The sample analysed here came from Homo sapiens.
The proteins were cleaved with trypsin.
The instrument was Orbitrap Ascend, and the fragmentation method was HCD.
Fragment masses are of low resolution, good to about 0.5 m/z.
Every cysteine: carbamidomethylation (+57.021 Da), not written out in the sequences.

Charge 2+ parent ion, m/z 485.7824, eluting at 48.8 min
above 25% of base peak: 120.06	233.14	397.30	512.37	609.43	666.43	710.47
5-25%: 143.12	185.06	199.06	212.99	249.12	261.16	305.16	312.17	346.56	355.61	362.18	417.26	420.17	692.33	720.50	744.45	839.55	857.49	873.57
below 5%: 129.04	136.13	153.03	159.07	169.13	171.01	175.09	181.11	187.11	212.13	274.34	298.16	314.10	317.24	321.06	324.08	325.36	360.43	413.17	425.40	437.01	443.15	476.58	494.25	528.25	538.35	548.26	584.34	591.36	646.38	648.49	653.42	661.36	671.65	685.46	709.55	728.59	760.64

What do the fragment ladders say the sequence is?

The precursor sits at m/z 485.7824 with charge 2+, so the neutral mass is 969.550 Da.

For the y series, read from the C-terminus and start from water plus a proton (19.018):
y 185.06: +166.04 = a stretch that the mass alone does not identify
y 298.16: +113.10 = L/I
y 397.30: +99.14 = V
y 512.37: +115.07 = D
y 609.43: +97.06 = P
y 710.47: +101.04 = T
y 857.49: +147.02 = F
Gap between the last y ion and the whole peptide (MH+): 113.07 = L/I

From the N-terminus, the b series, with one proton (1.007) as its origin:
b2 261.16: +260.15 = perhaps E + M, or F + L/I, or L/I + M(+15.99), or P + Y (order unknown)
b3 362.18: +101.02 = T

These steps get as far as LFTPDVL<gap 166.04>, leaving the gaps open. Mass does not tell L from I, so L stands for either.

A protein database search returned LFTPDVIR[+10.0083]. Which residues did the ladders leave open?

Gap 166.04 -> R[+10.0083] (166.109)
Peptide mass: 969.552 Da (calculated).

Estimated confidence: almost certain
Peaks accounted for: 120.06: imm F; 185.06: y1; 233.14: a2; 261.16: b2; 298.16: y2; 305.16: y5^2; 355.61: y6^2; 362.18: b3; 397.30: y3; 494.25: y4-H2O; 512.37: y4; 591.36: y5-H2O; 609.43: y5; 692.33: y6-H2O; 710.47: y6; 839.55: y7-H2O; 857.49: y7